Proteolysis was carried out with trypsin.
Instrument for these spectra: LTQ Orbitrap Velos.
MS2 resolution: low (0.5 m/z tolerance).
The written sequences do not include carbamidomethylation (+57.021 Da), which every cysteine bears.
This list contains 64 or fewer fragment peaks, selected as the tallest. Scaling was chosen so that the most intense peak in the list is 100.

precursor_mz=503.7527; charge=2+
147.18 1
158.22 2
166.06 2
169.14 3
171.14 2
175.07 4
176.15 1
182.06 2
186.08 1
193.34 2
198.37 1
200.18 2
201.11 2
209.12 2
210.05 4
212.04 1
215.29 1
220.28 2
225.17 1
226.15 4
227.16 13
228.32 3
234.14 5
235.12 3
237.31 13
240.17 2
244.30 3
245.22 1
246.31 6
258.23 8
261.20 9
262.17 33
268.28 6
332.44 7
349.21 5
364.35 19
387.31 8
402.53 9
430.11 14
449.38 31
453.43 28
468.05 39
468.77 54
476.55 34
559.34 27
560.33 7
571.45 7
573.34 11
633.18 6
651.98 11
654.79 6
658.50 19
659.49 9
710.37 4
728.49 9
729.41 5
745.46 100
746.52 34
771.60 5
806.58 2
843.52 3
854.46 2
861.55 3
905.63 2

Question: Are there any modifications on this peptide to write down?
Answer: None.

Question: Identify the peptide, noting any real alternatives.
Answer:
1. TCSVNLANK [0.99]

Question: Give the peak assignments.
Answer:
  147.18 y1
  261.20 y2
  559.34 y5
  658.50 y6
  745.46 y7
  453.43 y8^2
  262.17 b2
  349.21 b3
  364.35 y7-18^2
  843.52 b8-17
  234.14 a2
  728.49 y7-17 or b7-18
  560.33 y5+i
  659.49 y6+i

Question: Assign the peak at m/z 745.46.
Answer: m/z 745.46 represents y7, namely the last 7 residues (SVNLANK), charge 1+.

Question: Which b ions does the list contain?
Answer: b2 and b3.

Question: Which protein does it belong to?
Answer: Four and a half LIM domains 4 (Fhl4, Q8CDC8), residues 253 to 261.

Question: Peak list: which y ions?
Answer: y1, y2, y5, y6, y7 and y8.